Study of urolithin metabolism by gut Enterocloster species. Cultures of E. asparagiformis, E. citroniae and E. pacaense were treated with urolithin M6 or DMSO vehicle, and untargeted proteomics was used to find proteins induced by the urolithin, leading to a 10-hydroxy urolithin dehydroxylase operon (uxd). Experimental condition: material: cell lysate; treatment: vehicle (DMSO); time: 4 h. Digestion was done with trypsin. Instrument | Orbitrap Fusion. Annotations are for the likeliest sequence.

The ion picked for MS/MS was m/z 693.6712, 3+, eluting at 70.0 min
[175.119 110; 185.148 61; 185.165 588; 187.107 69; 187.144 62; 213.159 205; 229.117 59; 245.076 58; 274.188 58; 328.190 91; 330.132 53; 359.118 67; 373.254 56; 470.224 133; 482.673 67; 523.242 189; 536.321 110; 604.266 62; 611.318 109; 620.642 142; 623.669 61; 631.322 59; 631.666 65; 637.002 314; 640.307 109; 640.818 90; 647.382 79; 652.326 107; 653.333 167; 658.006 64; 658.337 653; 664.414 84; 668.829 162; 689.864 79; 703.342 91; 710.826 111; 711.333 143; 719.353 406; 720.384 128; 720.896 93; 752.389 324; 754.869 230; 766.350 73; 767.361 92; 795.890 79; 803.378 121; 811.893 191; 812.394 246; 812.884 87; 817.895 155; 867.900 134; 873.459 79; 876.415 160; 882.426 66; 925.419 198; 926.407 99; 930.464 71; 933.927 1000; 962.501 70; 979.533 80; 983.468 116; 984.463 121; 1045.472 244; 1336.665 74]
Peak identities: 175.119 is y1 +R, 274.188 is y2 +V, 373.254 is y3 +V, 536.321 is y4 +Y, 664.414 is y5 +K, 979.533 is y8 +DAE, 611.318 is y10++ +NQ, 1336.665 is y11 +D, 668.829 is y11++, 719.353 is y12++ +T, 754.869 is y13++ +A, 811.893 is y14++ +N, 876.415 is y15++ +E, 933.927 is y16++ +D, 983.468 is y17++ +V, 213.159 is b2 +LV, 328.190 is b3 +D, 647.382 is y5-NH3, 962.501 is y8-NH3, 710.826 is y12-NH3++, 803.378 is y14-NH3++, 867.900 is y15-NH3++, 925.419 is y16-NH3++, 185.165 is a2, 245.076 is internal DE, 359.118 is internal DEN, 711.333 is y12-NH3++ M+1, 812.394 is y14++ M+1
Rank 1: LVDENATDNQDAEKYVVR (near certain)
PTMs: none; Error: +0.1 ppm; Explained intensity: 53%; Bond coverage: 14 of 17; Species: Enterocloster hominis; Neutral mass: 2077.992 Da